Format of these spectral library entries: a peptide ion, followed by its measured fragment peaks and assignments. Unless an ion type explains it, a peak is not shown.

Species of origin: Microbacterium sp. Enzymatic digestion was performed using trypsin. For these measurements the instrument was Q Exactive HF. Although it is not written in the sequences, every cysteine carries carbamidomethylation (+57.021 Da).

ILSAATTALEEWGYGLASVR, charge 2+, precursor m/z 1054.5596
159.077 = 78 internal-SA
159.091 = 50 Imm-W
175.119 = 396 y1+
199.181 = 411 a2+
215.139 = 79 internal-LE-CO
227.175 = 335 b2+
230.114 = 208 internal-SAA
243.134 = 249 internal-LE
254.150 = 69 internal-LSA-H2O
272.160 = 70 internal-LSA
274.188 = 59 y2+
296.197 = 209 b3-H2O+
314.207 = 64 b3+
331.159 = 56 internal-SAAT
343.199 = 325 internal-LSAA
361.218 = 303 y3+
367.237 = 162 b4-H2O+
432.257 = 249 y4+
539.319 = 154 b6-H2O+
602.358 = 343 y6+
640.364 = 91 b7-H2O+
711.402 = 188 b8-H2O+
765.427 = 200 y7+
822.449 = 709 y8+
1008.529 = 661 y9+
1137.569 = 681 y10+
1379.697 = 999 y12+
1450.732 = 673 y13+
1551.786 = 649 y14+
1652.835 = 668 y15+
1723.860 = 215 y16+
1881.948 = 85 y18+
Match confidence: 99%